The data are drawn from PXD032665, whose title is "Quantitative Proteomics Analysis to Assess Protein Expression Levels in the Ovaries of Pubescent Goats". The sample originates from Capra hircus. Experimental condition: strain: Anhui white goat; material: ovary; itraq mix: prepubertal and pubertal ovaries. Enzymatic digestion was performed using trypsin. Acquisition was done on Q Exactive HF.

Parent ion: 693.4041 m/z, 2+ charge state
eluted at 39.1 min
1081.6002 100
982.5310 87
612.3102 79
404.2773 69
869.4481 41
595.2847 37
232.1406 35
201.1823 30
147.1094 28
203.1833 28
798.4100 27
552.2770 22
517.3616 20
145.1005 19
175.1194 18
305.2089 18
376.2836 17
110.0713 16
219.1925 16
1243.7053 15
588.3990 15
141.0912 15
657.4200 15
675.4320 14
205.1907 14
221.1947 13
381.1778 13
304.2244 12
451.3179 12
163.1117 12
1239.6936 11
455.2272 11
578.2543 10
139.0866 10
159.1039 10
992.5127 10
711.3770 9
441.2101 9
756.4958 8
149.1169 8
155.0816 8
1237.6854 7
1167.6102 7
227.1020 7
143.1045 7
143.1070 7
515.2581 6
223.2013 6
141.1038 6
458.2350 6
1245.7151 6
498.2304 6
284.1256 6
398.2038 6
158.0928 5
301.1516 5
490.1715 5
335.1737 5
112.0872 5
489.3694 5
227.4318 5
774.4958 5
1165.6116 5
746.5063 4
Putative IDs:
#1 (itraq8)-VLASVPGPEGR (prob. 99%)
Mods: an iTRAQ 8-plex tag on the N-terminus; Error: -3.2 ppm; Share of listed intensity explained: 53%; Backbone bonds with an ion: 9 of 10; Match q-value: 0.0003; Observed mass: 1384.794 Da; Residues whose order the peaks leave open: P8-E9
Ions assigned:
112.0872 → imm(R-NH3)
155.0816 → int(PG)
158.0928 → y1-NH3
175.1194 → y1
227.1020 → int(PE)
232.1406 → y2
284.1256 → int(GPE)
376.2836 → a1
381.1778 → int(PGPE)
404.2773 → b1
441.2101 → y4-NH3
458.2350 → y4
489.3694 → a2
498.2304 → y5-NH3
515.2581 → y5
517.3616 → b2
588.3990 → b3
595.2847 → y6-NH3
612.3102 → y6
657.4200 → b4-H2O
675.4320 → b4
711.3770 → y7
746.5063 → a5
756.4958 → b5-H2O
774.4958 → b5
798.4100 → y8
869.4481 → y9
982.5310 → y10